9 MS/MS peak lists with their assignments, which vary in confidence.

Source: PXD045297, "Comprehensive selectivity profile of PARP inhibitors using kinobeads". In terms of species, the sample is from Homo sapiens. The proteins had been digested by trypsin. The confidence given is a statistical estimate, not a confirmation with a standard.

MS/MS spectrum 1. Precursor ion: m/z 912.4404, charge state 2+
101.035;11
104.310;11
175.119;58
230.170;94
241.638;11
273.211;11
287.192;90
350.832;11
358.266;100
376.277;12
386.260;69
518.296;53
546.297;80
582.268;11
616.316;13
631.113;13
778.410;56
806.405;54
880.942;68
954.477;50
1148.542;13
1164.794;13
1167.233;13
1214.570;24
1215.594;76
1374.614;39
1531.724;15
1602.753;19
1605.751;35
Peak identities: 175.119: y1; 616.316: y5; 287.192: b1; 386.260: b2; 806.405: b5; 954.477: y9-64; 582.268: y10-18^2; 1374.614: y12-64; 358.266: a2; 518.296: a3; 778.410: a5; 230.170: intact tag
Best match: (tmt)-GVC(cam)PYPGM(ox)TNQQAR
ID confidence: tentative
Runners-up: (tmt)-GVC(cam)PYP(ox)GMTNQQAR - tentative
Too few site-determining ions to place the modification firmly.

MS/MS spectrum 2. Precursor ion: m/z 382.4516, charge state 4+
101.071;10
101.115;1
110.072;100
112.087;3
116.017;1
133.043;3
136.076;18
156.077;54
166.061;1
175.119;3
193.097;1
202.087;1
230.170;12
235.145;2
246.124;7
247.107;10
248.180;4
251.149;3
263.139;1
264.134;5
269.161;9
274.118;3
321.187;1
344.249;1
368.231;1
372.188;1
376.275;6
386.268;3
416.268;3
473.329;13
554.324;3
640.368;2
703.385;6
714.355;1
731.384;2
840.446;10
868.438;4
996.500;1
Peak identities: 156.077: y1; 269.161: y2; 368.231: y3; 386.268: b1; 731.384: b4; 868.438: b5; 996.500: b6; 251.149: y2-18; 554.324: b3-17; 714.355: b4-17; 703.385: a4; 840.446: a5; 235.145: int YV-28; 263.139: int YV; 101.071: immonium Q; 110.072: immonium H; 112.087: immonium R-17; 133.043: immonium C(cam); 136.076: immonium Y; 230.170: intact tag
Best match: (tmt)-RQGC(cam)HQYVIH
ID confidence: confident
Elemental formula: C63[13C]4H104N21[15N]O17S
Theoretical neutral mass: 1525.7775 Da
Mass error: -0.1 ppm
Share of listed intensity explained: 79%
Bonds covered: 7 of 9
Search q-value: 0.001
Cleavage: one end was not made by the enzyme

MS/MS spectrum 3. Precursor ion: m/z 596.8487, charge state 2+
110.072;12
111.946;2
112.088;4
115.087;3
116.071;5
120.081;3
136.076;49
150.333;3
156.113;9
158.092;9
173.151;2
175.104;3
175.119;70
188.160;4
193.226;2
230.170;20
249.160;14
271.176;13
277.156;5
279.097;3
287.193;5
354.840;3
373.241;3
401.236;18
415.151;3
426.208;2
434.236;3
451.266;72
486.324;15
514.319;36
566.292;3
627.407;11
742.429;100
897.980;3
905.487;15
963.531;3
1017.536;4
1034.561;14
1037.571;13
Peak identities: 175.119: y1; 451.266: y3; 566.292: y4; 287.193: b1; 401.236: b2; 514.319: b3; 627.407: b4; 742.429: b5; 905.487: b6; 158.092: y1-17; 271.176: y2-17; 434.236: y3-17; 373.241: a2; 486.324: a3; 249.160: int YL-28; 277.156: int YL; 279.097: int DY; 112.088: immonium R-17; 136.076: immonium Y; 230.170: intact tag
Best match: (tmt)-GNLLDYLR
ID confidence: confident
Elemental formula: C51[13C]4H90N13[15N]O15
Theoretical neutral mass: 1191.6815 Da
Mass error: +1.2 ppm
Share of listed intensity explained: 84%
Bonds covered: 7 of 7
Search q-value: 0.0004
Cleavage: one end was not made by the enzyme

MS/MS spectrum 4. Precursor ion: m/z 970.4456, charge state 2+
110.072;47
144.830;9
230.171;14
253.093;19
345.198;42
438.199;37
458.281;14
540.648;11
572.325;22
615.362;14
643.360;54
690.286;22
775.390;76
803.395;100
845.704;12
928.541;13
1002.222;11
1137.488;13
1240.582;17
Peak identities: 1137.488: y10; 345.198: b1; 458.281: b2; 572.325: b4; 643.360: b5; 803.395: b6; 1240.582: b10; 615.362: a5; 253.093: int DH; 438.199: int PPQD; 690.286: int PPQDHD; 110.072: immonium H; 230.171: intact tag
Best match: (tmt)-DLGGAC(cam)PPQDHDMQGL
ID confidence: fairly confident
Elemental formula: C77[13C]4H127N22[15N]O28S2
Theoretical neutral mass: 1938.8767 Da
Mass error: -0.0 ppm
Share of listed intensity explained: 76%
Bonds covered: 6 of 15
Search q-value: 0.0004
Cleavage: one end was not made by the enzyme

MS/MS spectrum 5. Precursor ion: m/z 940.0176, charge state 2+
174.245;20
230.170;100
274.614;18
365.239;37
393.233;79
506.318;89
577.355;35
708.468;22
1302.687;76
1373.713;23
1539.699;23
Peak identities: 1302.687: y11; 1373.713: y12; 393.233: b1; 506.318: b2; 577.355: b3; 365.239: a1; 230.170: intact tag
Best match: (tmt)-YLAPEVLLNQGYNR
ID confidence: tentative

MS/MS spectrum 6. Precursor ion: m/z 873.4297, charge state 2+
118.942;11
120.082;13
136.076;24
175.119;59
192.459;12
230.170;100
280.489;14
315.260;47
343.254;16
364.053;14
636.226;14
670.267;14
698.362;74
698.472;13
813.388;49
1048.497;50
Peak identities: 175.119: y1; 698.362: y5; 813.388: y6; 343.254: b1; 1048.497: b8; 315.260: a1; 120.082: immonium F; 136.076: immonium Y; 230.170: intact tag
Best match: (tmt)-LSTESADDYNFVR
ID confidence: fairly confident
Elemental formula: C73[13C]4H117N18[15N]O27
Theoretical neutral mass: 1744.8471 Da
Mass error: -1.3 ppm
Share of listed intensity explained: 82%
Bonds covered: 4 of 12
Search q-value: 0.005

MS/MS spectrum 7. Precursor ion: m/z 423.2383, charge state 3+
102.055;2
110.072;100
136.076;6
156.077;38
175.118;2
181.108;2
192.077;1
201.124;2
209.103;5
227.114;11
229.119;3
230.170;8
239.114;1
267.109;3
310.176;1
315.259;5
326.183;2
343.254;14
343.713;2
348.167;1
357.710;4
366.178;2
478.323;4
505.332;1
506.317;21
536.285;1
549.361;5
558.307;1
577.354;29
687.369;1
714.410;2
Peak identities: 156.077: y1; 227.114: y2; 326.183: y3; 343.254: b1; 506.317: b2; 577.354: b3; 714.410: b4; 357.710: b4^2; 209.103: y2-18; 536.285: y5-18; 315.259: a1; 478.323: a2; 549.361: a3; 201.124: int EV-28; 229.119: int EV; 239.114: int HE-28; 267.109: int HE; 348.167: int HEV-18; 366.178: int HEV; 102.055: immonium E; 110.072: immonium H; 136.076: immonium Y; 230.170: intact tag
Best match: (tmt)-LYAHEVVAH
ID confidence: confident
Elemental formula: C56[13C]4H91N14[15N]O15
Theoretical neutral mass: 1266.6924 Da
Mass error: +0.6 ppm
Share of listed intensity explained: 96%
Bonds covered: 7 of 8
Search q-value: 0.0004
Cleavage: one end was not made by the enzyme

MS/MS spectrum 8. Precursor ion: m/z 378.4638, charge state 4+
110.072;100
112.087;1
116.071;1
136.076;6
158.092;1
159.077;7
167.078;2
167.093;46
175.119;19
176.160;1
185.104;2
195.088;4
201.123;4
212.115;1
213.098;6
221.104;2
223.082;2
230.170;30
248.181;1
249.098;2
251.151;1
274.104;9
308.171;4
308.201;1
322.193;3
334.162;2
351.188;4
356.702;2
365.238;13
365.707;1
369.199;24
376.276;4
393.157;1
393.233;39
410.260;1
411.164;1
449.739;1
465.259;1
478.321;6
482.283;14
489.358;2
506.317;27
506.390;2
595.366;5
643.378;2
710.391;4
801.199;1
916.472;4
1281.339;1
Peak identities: 175.119: y1; 369.199: y2; 185.104: y2^2; 482.283: y3; 595.366: y4; 710.391: y5; 393.233: b1; 506.317: b2; 643.378: b3; 322.193: b3^2; 365.707: b4^2; 916.472: b6; 158.092: y1-17; 351.188: y2-18; 465.259: y3-17; 356.702: b4-18^2; 449.739: b6-18^2; 365.238: a1; 478.321: a2; 159.077: int SA; 251.151: int IH; 274.104: int SAD; 308.171: int IH(cam); 411.164: int HSAD; 110.072: immonium H; 112.087: immonium R-17; 136.076: immonium Y; 230.170: intact tag
Best match: (tmt)-YIHSADIIH(cam)R
ID confidence: fairly confident
Elemental formula: C65[13C]4H108N19[15N]O18
Theoretical neutral mass: 1509.8255 Da
Mass error: +0.4 ppm
Share of listed intensity explained: 79%
Bonds covered: 9 of 9
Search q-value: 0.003

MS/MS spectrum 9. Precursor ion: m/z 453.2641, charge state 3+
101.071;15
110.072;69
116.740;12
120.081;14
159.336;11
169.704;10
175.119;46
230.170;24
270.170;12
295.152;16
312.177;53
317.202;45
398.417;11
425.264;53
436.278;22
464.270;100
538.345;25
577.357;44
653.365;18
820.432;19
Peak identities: 175.119: y1; 312.177: y2; 425.264: y3; 538.345: y4; 653.365: y5; 317.202: b1; 464.270: b2; 577.357: b3; 820.432: b5; 295.152: y2-17; 436.278: a2; 101.071: immonium Q; 110.072: immonium H; 120.081: immonium F; 230.170: intact tag
Best match: (tmt)-SFLQDLIHR
ID confidence: confident
Elemental formula: C59[13C]4H101N16[15N]O16
Theoretical neutral mass: 1356.7717 Da
Mass error: -0.9 ppm
Share of listed intensity explained: 91%
Bonds covered: 8 of 8
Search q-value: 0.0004
Cleavage: one end was not made by the enzyme